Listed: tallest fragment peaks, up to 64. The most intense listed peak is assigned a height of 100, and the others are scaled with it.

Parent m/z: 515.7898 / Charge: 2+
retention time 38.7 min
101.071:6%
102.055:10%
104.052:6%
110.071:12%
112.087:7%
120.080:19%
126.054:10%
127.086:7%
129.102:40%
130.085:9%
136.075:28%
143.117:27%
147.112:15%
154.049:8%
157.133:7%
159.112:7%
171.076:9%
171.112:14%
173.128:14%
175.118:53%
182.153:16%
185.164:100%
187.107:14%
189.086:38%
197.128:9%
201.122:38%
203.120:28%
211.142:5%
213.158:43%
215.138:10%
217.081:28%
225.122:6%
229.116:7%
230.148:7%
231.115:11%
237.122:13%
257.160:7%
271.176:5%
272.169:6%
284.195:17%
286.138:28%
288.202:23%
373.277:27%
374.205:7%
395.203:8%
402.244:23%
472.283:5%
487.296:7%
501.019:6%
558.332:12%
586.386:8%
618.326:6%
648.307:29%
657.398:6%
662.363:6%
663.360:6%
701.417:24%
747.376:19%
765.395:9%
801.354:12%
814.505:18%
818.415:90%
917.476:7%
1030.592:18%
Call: LVAVMDNLR 99%
Calculated mass: 1029.5641 Da | Precursor error: +0.9 ppm | Share of listed intensity explained: 38% | Cleavages seen: 7 of 8 | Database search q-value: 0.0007 | Precursor neutral mass: 1029.565 Da | Order taken from the database: M5-D6
Fragment assignments: {"immonium M": 104.052, "immonium R-NH3": 112.087, "y1": 175.118, "a2": 185.164, "b2": 213.158, "y2-NH3": 271.176, "b3": 284.195, "y2": 288.202, "y3": 402.244, "y5": 648.307, "y6": 747.376, "y7": 818.415, "y8": 917.476}

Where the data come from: Protein cleavage by trypsin. Instrument used: Q Exactive HF-X.